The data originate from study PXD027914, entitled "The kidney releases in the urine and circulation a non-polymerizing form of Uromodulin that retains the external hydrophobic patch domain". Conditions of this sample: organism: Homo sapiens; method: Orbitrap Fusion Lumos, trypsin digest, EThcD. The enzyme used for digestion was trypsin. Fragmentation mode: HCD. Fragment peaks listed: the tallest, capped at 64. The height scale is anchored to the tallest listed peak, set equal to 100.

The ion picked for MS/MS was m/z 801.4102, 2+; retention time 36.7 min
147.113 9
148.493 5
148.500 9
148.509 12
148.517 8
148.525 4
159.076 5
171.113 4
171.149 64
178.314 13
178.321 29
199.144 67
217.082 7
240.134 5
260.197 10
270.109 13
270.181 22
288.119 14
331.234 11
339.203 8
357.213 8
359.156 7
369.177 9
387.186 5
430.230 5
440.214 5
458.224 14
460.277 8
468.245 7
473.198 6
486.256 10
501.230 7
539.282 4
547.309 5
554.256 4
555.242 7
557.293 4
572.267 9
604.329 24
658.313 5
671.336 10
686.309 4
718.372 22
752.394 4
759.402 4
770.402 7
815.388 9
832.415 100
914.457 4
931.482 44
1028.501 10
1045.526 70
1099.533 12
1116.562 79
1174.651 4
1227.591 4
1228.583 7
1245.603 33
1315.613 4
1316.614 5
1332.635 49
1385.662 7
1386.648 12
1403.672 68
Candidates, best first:
1) VVASEANVNNGSEALK [99%]
Modified residues: none
Elemental formula: C66H112N20O26
Monoisotopic mass: 1600.8057 Da
Order not shown by the fragments: none
Interpreted peaks: 147.11 [y1], 159.08 [int(AS)], 171.11 [int(VA)], 171.15 [a2], 199.14 [b2], 217.08 [int(SE)], 260.20 [y2], 270.11 [int(ASE-H2O)], 270.18 [b3], 288.12 [int(ASE)], 331.23 [y3], 339.20 [b4-H2O], 357.21 [b4], 359.16 [int(ASEA)], 387.19 [int(VASE)], 460.28 [y4], 468.25 [b5-H2O], 486.26 [b5], 539.28 [b6-H2O], 547.31 [y5], 557.29 [b6], 604.33 [y6], 658.31 [y13-NH3++], 671.34 [b7], 718.37 [y7], 752.39 [b8-H2O], 770.40 [b8], 815.39 [y8-NH3], 832.42 [y8], 914.46 [y9-NH3], 931.48 [y9], 1028.50 [y10-NH3], 1045.53 [y10], 1099.53 [y11-NH3], 1116.56 [y11], 1227.59 [y12-H2O], 1228.58 [y12-NH3], 1245.60 [y12], 1315.61 [y13-NH3], 1316.61 [y13-NH3 isotope], 1332.64 [y13], 1385.66 [y14-H2O], 1386.65 [y14-NH3], 1403.67 [y14]